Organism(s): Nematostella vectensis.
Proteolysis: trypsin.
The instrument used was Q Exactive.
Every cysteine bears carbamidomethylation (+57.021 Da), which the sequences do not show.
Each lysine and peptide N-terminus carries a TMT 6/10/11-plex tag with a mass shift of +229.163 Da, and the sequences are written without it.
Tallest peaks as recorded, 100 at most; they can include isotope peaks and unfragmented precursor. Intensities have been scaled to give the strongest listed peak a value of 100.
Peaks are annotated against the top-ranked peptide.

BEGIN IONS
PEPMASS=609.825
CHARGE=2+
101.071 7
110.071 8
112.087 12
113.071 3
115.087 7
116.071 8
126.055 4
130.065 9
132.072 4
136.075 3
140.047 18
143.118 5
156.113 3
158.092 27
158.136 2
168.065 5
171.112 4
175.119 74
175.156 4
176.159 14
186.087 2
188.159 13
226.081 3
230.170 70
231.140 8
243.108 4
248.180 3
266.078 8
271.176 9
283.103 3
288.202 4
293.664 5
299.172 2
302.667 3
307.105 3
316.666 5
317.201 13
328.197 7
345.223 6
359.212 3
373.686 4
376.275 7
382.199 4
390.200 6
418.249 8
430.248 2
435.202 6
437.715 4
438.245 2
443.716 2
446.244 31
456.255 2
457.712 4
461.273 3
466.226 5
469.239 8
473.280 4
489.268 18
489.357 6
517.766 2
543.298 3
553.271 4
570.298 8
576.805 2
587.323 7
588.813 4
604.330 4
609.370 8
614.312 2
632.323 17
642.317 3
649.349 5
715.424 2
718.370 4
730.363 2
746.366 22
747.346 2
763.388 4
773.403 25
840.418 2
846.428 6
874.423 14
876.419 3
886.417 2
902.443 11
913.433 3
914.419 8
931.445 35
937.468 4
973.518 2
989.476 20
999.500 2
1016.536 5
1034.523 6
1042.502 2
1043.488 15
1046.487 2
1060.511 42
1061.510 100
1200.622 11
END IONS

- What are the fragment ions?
  - y_1 +R, 175.12
- y_2 +L, 288.20
- y_3 +G, 345.22
- y_4 +Q, 473.28
- y_5 +N, 587.32
- y_6 +W, 773.40
- y_7 +E, 902.44
- b_1 +S, 317.20
- b_2 +E, 446.24
- b_3 +W, 632.32
- b_4 +N, 746.37
- b_5 +Q, 874.42
- b_6 +G, 931.45
- y_1-NH3, 158.09
- y_2-NH3, 271.18
- y_3-NH3, 328.20
- y_4-NH3, 456.26
- y_5-NH3, 570.30
- b_3-H2O, 614.31
- b_6-H2O, 913.43
- b_6-NH3, 914.42
- a_2, 418.25
- a_3, 604.33
- a_4, 718.37
- a_5, 846.43
- internal QGL, 299.17
- Imm-Q, 101.07
- Imm-R-NH3, 112.09
- intact tag, 230.17

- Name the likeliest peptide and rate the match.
  SEWNQGLR [very strong, 99%]

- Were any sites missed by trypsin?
  None.